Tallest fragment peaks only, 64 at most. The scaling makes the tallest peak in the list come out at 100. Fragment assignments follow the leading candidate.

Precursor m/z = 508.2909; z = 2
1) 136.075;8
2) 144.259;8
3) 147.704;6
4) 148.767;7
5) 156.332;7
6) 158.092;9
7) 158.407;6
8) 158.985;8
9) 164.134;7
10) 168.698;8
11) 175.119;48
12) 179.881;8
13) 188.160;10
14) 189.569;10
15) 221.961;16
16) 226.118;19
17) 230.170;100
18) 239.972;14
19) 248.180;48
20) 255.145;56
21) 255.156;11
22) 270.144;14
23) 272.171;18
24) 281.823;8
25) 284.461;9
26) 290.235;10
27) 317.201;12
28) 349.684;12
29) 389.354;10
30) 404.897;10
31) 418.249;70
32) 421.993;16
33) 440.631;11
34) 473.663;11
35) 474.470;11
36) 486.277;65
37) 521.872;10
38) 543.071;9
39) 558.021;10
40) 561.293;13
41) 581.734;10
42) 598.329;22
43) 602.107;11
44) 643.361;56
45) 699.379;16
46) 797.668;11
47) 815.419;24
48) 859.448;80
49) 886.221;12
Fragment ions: 175.12 y1 +R, 272.17 y2 +P, 598.33 y5 +PQT, 699.38 y6 +T, 317.20 b1 +[+229.1629]-S, 418.25 b2 +T, 643.36 b4 +PQ, 158.09 y1-NH3, 255.15 y2-NH3, 230.17 cleaved tag
Matches:
- [+229.1629]-STPQTPR [0.95]
PTMs: a TMT 6/10/11-plex tag on the N-terminus
Molecular formula: C40[13C]4H75N12[15N]O14
Precursor mass error: +1.1 ppm
Matched intensity: 41%
Bonds covered: 5 of 6
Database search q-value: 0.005
Protein match: GAS2-like protein 1 (GAS2L1, Q99501)
Position in protein: 470-476
Neutral mass: 1014.567 Da
Stretches of unproven order: P3-Q4

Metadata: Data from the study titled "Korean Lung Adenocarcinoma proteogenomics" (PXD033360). Sampled organism(s): Homo sapiens. Sample conditions: material: lung tissue; clinical group: never-smoker lung adenocarcinoma without EGFR or ALK alteration; extract: tryptic peptides, high-pH reversed-phase fraction, global proteome; fraction: 23. Protease: trypsin. The peptide ions were fragmented by HCD; the mass spectrometer was Q Exactive.